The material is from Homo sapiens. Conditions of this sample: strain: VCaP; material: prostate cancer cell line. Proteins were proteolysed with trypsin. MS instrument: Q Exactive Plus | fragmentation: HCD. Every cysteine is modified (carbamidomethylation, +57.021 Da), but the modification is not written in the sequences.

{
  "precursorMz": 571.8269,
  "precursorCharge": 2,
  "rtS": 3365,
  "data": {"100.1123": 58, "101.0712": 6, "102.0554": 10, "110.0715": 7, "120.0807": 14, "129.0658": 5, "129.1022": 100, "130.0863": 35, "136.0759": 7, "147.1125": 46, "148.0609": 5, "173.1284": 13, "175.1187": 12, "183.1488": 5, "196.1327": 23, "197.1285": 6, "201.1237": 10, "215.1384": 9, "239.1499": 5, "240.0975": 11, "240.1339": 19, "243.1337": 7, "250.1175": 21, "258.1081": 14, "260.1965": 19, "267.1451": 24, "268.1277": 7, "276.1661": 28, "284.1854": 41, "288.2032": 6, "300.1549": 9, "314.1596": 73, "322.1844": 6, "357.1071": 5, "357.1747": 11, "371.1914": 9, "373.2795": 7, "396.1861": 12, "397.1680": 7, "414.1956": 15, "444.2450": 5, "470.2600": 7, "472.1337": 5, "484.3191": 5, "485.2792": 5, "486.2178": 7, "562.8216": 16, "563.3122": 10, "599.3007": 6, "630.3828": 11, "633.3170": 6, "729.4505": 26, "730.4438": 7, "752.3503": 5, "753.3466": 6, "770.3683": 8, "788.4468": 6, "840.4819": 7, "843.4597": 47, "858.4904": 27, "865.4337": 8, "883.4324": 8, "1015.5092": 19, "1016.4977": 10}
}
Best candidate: [Formyl]-QKEVEQLIK - 75%; QK[Formyl]EVEQLIK - 15%
Positional isomers that this scan does not fully resolve.
From protein: Proteasome subunit alpha type-4 (PSMA4, P25789); Position in protein: 230-238; Organism: Homo sapiens; Measured neutral mass: 1141.639 Da
Fragment annotation (first sequence): [(101.07, "imm Q"), (102.06, "imm E"), (129.07, "a1"), (129.10, "y1-H2O"), (130.09, "y1-NH3"), (147.11, "y1"), (260.20, "y2"), (267.15, "b2-H2O"), (268.13, "b2-NH3"), (357.17, "int. VEQ"), (371.19, "int. EQL"), (373.28, "y3"), (396.19, "b3-H2O"), (397.17, "b3-NH3"), (414.20, "b3"), (470.26, "int. VEQL"), (484.32, "y4-NH3"), (485.28, "y8-NH3²⁺"), (486.22, "int. EVEQ"), (562.82, "precursor-H2O²⁺"), (563.31, "precursor-NH3²⁺"), (630.38, "y5"), (729.45, "y6"), (752.35, "b6-H2O"), (753.35, "b6-NH3"), (770.37, "b6"), (840.48, "y7-H2O"), (858.49, "y7"), (865.43, "b7-H2O")]